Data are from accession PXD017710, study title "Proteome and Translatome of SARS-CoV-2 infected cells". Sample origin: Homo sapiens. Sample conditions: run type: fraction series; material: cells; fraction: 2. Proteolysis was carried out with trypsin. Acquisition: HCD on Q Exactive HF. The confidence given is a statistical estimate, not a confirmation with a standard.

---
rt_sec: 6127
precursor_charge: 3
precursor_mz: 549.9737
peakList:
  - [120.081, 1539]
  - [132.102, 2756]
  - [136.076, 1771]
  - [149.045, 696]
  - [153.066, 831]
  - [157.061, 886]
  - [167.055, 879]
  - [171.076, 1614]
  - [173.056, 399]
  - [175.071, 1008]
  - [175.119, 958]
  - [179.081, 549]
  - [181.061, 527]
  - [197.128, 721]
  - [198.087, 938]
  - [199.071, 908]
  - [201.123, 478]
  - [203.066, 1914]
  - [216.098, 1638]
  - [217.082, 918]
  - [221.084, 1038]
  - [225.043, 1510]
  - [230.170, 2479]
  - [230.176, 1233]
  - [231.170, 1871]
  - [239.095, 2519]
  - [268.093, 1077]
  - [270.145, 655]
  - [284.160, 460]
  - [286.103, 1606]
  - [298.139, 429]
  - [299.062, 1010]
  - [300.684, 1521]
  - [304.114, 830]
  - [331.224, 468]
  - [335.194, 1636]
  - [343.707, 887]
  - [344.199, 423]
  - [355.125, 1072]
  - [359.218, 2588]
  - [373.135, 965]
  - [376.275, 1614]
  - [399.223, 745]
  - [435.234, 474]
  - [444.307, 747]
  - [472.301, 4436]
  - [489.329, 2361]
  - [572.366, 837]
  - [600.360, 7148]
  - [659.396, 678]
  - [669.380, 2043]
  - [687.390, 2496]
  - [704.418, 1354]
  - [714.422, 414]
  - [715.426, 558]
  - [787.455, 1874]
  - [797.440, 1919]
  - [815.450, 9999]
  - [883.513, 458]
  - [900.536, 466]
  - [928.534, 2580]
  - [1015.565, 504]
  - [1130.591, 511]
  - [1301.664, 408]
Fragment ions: 132.102 is y1 +L, 231.170 is y2 +V, 359.218 is b1 +[TMT6plex]-E, 472.301 is b2 +L, 600.360 is b3 +Q, 687.390 is b4 +S, 815.450 is b5 +Q, 928.534 is b6 +I, 1015.565 is b7 +S, 1130.591 is b8 +D, 669.380 is b4-H2O, 797.440 is b5-H2O, 1301.664 is b10-NH3, 331.224 is a1, 444.307 is a2, 572.366 is a3, 659.396 is a4, 787.455 is a5, 900.536 is a6, 175.071 is int(SD-CO), 198.087 is int(QS-H2O), 199.071 is int(DT-H2O), 201.123 is int(IS), 203.066 is int(SD), 216.098 is int(QS), 217.082 is int(DT), 286.103 is int(SDT-H2O), 304.114 is int(SDT), 230.170 is tag ion
Matches: {"[TMT6plex]-ELQSQISDTSVVL": "99%"}
PTMs: a TMT 6/10/11-plex tag on the N-terminus; Chemical formula: C68[13C]4H123N16[15N]O26; Calculated mass: 1646.8930 Da; Share of listed intensity explained: 61%; Bond coverage: 10 of 12; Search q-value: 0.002; Termini: one end was not made by the enzyme; Residues whose order the peaks leave open: T9-V11